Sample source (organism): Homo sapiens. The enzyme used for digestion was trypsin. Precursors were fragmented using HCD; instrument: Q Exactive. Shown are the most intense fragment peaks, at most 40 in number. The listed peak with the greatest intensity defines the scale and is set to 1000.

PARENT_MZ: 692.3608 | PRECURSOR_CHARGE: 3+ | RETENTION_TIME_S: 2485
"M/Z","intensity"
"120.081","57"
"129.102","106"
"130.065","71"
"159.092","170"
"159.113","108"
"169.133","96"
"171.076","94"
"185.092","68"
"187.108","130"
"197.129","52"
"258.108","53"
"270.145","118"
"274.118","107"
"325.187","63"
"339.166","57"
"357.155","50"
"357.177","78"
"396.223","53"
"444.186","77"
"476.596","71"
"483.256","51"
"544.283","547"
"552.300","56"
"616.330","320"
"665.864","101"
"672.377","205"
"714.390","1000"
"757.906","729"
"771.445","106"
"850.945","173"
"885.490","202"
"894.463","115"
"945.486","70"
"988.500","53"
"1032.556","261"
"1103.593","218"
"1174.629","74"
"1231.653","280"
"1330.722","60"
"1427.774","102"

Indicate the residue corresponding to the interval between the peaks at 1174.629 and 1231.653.
Measured gap 57.024 versus residue mass 57.021: a match to glycine (G).

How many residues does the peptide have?
20 residues.

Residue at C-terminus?
Arginine (R)

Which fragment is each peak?
544.283 is y5; 672.377 is y6 +K; 771.445 is y7 +V; 885.490 is y8 +N; 1032.556 is y9 +F; 1103.593 is y10 +A; 552.300 is y10++; 1174.629 is y11 +A; 1231.653 is y12 +G; 616.330 is y12++; 1330.722 is y13 +V; 665.864 is y13++; 1427.774 is y14 +P; 714.390 is y14++; 757.906 is y15++ +S; 850.945 is y16++ +W; 894.463 is y17++ +S; 988.500 is y19++ +ST; 187.108 is b2 +VS; 270.145 is b3-H2O; 357.177 is b4-H2O; 159.113 is a2; 169.133 is internal-PV-CO; 185.092 is internal-SP; 197.129 is internal-PV; 274.118 is internal-SW; 325.187 is internal-PVGA; 396.223 is internal-PVGAA; 120.081 is imm. F; 159.092 is imm. W

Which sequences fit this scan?
1. VSTSWSPVGAAFNVKPQGSR, 0.99